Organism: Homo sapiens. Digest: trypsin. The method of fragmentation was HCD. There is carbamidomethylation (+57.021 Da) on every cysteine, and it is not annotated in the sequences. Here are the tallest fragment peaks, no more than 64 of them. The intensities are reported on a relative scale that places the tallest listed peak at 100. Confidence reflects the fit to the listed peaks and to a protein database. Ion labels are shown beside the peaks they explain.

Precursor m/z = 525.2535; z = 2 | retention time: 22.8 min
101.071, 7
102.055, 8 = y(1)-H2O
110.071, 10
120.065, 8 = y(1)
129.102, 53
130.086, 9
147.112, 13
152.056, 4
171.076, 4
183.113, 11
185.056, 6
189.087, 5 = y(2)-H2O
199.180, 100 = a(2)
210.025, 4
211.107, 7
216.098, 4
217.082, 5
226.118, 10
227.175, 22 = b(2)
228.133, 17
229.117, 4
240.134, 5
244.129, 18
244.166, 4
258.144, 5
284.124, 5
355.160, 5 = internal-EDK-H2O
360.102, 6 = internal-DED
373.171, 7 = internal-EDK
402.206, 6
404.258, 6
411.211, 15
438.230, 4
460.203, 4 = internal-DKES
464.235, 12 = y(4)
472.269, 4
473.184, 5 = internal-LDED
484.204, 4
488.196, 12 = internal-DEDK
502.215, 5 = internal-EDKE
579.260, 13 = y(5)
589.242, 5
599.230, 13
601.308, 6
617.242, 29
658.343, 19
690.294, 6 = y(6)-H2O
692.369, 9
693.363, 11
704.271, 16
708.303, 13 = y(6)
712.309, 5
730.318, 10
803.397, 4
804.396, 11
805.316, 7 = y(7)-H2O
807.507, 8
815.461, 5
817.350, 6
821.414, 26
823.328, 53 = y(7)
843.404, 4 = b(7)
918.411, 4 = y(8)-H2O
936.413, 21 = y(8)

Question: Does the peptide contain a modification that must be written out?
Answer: Modifications to report: none.

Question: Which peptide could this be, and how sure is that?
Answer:
#1 ILDEDKEST: 99%

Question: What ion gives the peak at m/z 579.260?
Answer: m/z 579.260 is y(5): the last 5 residues (DKEST), charge 1+.

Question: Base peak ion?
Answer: The signal at m/z 199.180 corresponds to a(2), namely the first 2 residues (IL), charge 1+, minus CO.